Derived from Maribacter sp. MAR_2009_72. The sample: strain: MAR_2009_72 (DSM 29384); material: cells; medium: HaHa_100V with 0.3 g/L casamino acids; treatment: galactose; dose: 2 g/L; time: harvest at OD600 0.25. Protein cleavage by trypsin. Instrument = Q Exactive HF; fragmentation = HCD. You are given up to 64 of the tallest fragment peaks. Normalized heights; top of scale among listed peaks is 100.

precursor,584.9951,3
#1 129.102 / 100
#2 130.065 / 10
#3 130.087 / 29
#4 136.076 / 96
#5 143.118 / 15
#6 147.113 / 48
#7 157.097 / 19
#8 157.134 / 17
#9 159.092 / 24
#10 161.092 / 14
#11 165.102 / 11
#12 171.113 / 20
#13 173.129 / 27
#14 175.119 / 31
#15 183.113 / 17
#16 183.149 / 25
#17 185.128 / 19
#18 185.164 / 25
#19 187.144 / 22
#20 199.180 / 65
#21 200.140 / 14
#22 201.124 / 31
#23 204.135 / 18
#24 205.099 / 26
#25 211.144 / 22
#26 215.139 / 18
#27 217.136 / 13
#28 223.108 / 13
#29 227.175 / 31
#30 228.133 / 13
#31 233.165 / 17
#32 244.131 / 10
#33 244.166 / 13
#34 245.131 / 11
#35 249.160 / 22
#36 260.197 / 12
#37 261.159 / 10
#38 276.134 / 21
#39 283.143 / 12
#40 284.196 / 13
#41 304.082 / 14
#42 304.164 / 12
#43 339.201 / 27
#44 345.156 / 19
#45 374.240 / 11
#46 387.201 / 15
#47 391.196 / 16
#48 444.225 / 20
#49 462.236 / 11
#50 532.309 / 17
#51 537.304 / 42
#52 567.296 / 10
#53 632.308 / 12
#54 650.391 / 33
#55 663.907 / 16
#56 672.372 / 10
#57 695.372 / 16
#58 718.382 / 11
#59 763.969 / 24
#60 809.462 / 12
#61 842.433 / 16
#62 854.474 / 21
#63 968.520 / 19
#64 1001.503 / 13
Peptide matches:
1. FQSVPLLNGFIYNIK, very strong, 99%
Molecular formula: C85H129N19O21 | Calculated mass: 1751.9610 Da | Precursor mass error: +1.4 ppm | Backbone bonds with an ion: 10 of 14 | Neutral mass: 1751.963 Da | Residues whose order the peaks leave open: F1-Q2, S3-V4, P5-L6, G9-F10
Fragment ions:
  129.102 y1-H2O
  130.087 y1-NH3
  136.076 Y immonium
  147.113 y1
  260.197 y2
  276.134 b2
  345.156 b3-H2O
  374.240 y3
  391.196 IYN internal
  444.225 b4-H2O
  462.236 b4
  537.304 y4
  650.391 y5
  672.372 b6
  854.474 y7
  968.520 y8